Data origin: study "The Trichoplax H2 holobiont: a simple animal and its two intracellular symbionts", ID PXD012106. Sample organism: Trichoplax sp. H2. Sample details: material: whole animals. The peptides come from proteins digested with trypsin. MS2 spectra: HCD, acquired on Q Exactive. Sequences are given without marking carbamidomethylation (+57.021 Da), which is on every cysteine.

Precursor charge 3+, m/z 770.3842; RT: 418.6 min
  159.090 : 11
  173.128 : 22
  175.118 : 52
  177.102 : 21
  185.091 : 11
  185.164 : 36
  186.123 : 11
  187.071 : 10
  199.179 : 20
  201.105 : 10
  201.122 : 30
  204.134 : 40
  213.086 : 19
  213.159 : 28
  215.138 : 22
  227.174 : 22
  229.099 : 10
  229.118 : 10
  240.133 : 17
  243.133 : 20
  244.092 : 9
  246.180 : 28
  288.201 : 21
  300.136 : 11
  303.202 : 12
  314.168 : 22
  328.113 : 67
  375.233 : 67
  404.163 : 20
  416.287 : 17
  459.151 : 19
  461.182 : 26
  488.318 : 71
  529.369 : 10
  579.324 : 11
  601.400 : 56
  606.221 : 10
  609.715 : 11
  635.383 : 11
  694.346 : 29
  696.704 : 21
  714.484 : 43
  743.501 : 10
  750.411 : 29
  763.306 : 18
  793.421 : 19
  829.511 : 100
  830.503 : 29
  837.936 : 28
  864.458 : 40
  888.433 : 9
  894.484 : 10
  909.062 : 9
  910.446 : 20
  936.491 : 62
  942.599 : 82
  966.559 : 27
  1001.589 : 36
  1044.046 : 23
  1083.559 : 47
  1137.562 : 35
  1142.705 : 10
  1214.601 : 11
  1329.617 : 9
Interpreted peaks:
* 175.118 = y1
* 288.201 = y2
* 375.233 = y3
* 488.318 = y4
* 601.400 = y5
* 714.484 = y6
* 763.306 = b7
* 829.511 = y7
* 942.599 = y8
* 1142.705 = y10
Match: M[Oxidation]SQNTNADSDSSLLDILLSLR
Chance of being right: 99%
Not ruled out: none in contention
Modified residues: oxidation on M1; Formula: C94H161N27O38S; Monoisotopic mass: 2308.1217 Da; Explained intensity: 31%; Bond coverage: 10 of 20; Observed mass: 2308.131 Da; Residues the ladder does not order: M1-A7, D8-S11, S12-L13